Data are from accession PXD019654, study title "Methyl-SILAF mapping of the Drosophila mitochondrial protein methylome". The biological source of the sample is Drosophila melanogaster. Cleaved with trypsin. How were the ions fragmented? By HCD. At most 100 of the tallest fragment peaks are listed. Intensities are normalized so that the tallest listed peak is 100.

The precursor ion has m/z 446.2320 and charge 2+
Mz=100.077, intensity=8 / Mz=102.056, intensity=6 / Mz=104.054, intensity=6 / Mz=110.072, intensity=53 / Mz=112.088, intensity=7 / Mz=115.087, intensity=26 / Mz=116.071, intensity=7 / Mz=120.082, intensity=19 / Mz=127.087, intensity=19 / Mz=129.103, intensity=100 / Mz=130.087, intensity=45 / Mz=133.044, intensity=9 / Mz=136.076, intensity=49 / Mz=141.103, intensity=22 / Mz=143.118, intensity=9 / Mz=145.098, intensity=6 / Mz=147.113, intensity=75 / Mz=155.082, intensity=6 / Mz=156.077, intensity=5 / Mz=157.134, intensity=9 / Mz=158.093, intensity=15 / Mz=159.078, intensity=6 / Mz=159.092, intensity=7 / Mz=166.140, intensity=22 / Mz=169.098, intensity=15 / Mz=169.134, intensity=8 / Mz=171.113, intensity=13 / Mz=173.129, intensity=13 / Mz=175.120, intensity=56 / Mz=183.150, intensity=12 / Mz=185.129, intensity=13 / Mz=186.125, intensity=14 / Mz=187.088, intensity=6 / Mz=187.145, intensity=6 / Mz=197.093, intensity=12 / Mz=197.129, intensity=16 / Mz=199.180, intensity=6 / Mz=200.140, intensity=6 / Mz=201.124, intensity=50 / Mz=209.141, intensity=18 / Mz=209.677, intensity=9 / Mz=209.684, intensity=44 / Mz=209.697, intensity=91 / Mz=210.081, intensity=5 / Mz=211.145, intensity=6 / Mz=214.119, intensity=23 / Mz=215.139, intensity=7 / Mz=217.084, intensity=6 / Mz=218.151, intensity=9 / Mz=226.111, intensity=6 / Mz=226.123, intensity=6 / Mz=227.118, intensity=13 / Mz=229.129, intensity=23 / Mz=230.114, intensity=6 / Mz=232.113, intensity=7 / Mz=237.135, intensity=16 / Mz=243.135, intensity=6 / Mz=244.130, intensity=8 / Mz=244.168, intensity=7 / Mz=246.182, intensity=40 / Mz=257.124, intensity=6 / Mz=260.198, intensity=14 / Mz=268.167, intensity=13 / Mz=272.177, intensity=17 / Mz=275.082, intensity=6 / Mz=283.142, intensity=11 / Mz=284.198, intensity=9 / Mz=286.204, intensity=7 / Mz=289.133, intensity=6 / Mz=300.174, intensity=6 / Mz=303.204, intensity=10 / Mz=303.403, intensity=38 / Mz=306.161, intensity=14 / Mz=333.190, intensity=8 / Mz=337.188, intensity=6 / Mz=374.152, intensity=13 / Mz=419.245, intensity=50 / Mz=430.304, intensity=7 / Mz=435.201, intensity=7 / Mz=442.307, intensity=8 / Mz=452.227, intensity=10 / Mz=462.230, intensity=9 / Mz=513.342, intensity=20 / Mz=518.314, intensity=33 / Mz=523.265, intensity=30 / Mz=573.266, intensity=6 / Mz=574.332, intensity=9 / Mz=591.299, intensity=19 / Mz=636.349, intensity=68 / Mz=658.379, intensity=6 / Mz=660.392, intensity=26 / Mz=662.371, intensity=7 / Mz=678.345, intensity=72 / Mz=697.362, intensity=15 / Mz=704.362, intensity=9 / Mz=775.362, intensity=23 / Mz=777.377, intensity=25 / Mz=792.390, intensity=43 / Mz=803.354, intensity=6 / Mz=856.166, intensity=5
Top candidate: VNC[Carbamidomethyl]VLMR
Conf.: 0.99
PTMs: carbamidomethylation on C3; Calculated monoisotopic mass: 890.4466 Da; Precursor mass error: +3.2 ppm; Intensity explained: 22%; Backbone bonds with an ion: 6 of 6; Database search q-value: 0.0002; Protein: Molybdenum cofactor biosynthesis protein 1 (Mocs1, Q8IQF1); Protein positions: 215-221; Measured neutral mass: 890.449 Da
Identified fragments:
104.05 imm M
112.09 imm R-NH3
133.04 imm C(cam)
158.09 y1-NH3
175.12 y1
186.13 a2
197.09 b2-NH3
214.12 b2
289.13 y2-NH3
306.16 y2
374.15 b3
419.25 y3
518.31 y4
678.35 y5
775.36 y6-NH3
792.39 y6